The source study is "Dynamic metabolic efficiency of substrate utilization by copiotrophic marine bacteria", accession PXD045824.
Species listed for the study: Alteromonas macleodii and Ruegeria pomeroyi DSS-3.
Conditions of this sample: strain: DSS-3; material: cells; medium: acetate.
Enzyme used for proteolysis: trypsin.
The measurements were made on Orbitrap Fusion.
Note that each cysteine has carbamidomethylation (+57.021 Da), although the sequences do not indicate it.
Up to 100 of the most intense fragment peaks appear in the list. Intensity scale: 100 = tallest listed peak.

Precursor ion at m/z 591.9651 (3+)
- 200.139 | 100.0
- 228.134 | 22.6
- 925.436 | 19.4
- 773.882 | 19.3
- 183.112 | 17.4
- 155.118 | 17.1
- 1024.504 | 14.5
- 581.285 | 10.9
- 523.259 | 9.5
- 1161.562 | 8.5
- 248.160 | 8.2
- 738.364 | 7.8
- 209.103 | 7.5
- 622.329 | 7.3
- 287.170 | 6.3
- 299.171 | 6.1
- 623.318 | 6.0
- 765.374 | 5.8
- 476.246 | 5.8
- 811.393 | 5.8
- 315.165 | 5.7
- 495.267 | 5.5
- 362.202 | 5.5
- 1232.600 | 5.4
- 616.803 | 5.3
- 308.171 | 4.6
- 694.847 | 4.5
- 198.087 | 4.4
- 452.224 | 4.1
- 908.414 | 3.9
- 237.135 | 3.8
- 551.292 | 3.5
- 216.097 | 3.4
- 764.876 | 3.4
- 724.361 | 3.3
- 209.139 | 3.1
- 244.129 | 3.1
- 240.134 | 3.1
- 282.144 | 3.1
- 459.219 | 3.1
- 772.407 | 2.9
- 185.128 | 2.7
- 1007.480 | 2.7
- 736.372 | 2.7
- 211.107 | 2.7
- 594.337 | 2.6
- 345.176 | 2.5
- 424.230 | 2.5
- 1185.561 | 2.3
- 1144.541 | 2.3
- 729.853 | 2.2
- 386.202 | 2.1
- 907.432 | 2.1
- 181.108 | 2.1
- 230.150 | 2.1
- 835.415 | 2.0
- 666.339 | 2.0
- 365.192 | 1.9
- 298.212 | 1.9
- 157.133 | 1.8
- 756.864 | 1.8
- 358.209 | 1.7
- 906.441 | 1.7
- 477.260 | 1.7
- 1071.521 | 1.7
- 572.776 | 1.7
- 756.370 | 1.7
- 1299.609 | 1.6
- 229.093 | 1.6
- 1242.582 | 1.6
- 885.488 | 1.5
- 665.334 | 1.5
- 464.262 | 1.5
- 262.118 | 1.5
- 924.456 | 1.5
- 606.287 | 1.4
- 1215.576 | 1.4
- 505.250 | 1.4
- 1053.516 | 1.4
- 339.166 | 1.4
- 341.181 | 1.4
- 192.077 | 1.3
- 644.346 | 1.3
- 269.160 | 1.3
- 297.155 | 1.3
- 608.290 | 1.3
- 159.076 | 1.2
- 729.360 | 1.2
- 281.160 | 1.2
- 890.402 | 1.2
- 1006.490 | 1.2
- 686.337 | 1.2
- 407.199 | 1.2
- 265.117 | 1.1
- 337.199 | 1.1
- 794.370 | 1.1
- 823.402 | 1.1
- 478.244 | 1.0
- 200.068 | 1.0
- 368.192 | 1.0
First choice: NIASGVAHVNSTFNNTK (near certain)
Error: -4.0 ppm | Matched intensity: 74% | Backbone bonds with an ion: 14 of 16 | Residues the ladder does not order: N1-I2, T16-K17
Fragment ions:
157.13  internal IA-28
159.08  internal AS
181.11  internal AH-28
185.13  internal IA
198.09  internal NT-18
200.14  a2
209.10  internal AH
209.14  internal HV-28
211.11  b2-17
216.10  internal NT
228.13  b2
229.09  internal NN
230.15  y2-18
237.14  internal HV
244.13  internal SGV
248.16  y2
262.12  internal FN
281.16  b3-18
282.14  b3-17
299.17  b3
308.17  internal VAH
315.17  internal ASGV
345.18  y3-17
358.21  a4
362.20  y3
365.19  internal GVAH
368.19  b4-18
386.20  b4
459.22  y4-17
476.25  y4
572.78  y10-17^2
581.29  y10^2
606.29  y5-17
608.29  y11-17^2
616.80  y11^2
623.32  y5
666.34  y12^2
686.34  y13-17^2
694.85  y13^2
724.36  y6
729.36  y14-18^2
729.85  y14-17^2
738.36  y14^2
764.88  y15-18^2
765.37  y15-17^2
773.88  y15^2
794.37  y7-17
811.39  y7
907.43  y8-18
908.41  y8-17
925.44  y8
1006.49  y9-18
1007.48  y9-17
1024.50  y9
1144.54  y10-17
1161.56  y10
1215.58  y11-17
1232.60  y11